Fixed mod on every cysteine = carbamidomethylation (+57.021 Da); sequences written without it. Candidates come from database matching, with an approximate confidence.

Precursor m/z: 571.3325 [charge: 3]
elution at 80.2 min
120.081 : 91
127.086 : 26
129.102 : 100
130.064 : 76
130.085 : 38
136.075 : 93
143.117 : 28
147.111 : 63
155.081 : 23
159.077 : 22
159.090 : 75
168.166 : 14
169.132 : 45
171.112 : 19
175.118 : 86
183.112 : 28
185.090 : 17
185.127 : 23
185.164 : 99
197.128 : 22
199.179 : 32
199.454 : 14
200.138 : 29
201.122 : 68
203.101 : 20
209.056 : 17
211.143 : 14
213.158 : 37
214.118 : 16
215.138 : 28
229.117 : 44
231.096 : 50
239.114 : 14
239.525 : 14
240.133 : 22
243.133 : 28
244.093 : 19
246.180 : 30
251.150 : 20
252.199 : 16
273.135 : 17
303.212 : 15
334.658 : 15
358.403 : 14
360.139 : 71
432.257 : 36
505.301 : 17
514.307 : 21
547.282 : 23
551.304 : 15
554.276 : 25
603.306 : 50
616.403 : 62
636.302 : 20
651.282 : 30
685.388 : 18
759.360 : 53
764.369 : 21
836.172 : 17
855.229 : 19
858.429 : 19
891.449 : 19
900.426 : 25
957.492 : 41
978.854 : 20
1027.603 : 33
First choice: LVTEEIPGSGIGLSIVK
Confidence in the match: 90%
PTMs: none | Chemical formula: C77H134N18O25 | Matched intensity: 28% | Bond coverage: 5 of 16 | Organism: Nitrospira moscoviensis
Fragment assignments: 129.102 -> y1-H2O | 185.164 -> a2 | 360.139 -> int(TEE) | 147.111 -> y1 | 616.403 -> y6 | 130.085 -> y1-NH3 | 213.158 -> b2 | 1027.603 -> y11 | 246.180 -> y2 | 215.138 -> y4-NH3++ | 554.276 -> b5-H2O | 514.307 -> y11++ | 505.301 -> y11-H2O++

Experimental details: The sample was prepared from Nitrospira moscoviensis. Sample conditions: run type: fraction series; strain: M-1; genome: NZ_CP011801.1; material: cells; medium: NOB mineral salts medium with nitrite; setting: membrane bioreactor, steady state; extract: soluble protein fraction, high pH reversed-phase fractionated; fraction: high pH fraction 6. Proteolysis was carried out with trypsin. Data acquired on Q Exactive.